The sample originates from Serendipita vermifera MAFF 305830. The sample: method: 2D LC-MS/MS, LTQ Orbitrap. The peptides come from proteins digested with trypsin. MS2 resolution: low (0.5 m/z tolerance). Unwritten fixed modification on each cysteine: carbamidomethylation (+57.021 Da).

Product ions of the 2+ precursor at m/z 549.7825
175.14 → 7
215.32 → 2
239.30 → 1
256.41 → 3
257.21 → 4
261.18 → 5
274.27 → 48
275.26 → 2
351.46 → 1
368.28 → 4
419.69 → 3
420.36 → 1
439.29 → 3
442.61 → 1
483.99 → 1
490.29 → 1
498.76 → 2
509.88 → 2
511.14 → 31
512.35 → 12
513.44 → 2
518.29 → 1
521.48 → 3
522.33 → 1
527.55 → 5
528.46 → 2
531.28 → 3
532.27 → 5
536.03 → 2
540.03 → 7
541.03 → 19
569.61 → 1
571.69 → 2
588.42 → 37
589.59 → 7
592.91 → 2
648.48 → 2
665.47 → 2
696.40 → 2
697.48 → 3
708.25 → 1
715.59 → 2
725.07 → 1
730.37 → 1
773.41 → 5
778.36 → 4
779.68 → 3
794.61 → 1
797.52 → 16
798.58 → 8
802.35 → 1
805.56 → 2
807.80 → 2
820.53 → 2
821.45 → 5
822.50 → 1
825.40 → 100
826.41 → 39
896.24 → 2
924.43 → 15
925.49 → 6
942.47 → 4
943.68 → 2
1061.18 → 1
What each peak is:
ion	m/z
y1 +R	175.14
y2 +V	274.27
y4 +QE	531.28
y5 +G	588.42
y7^2 +ID[Cation:Na]	419.69
b2 +FL	261.18
b4 +ID[Cation:Na]	511.14
b6 +GQ	696.40
b7 +E	825.40
b8 +V	924.43
y7-18	820.53
y7-17	821.45
prec-18^2	541.03
y5 M+1	589.59
y7-17 M+1	822.50
b7 M+1	826.41
b8 M+1	925.49
Possible peptides:
1. FLIDGQEVR and a sodium ion in place of a proton (+21.982 Da), position not fixed by the fragments [0.90]
From protein: Glycoside hydrolase family 16 protein (M408DRAFT_114310, A0A0C2XKC0)
Taxon: Serendipita vermifera
Precursor neutral mass: 1097.550 Da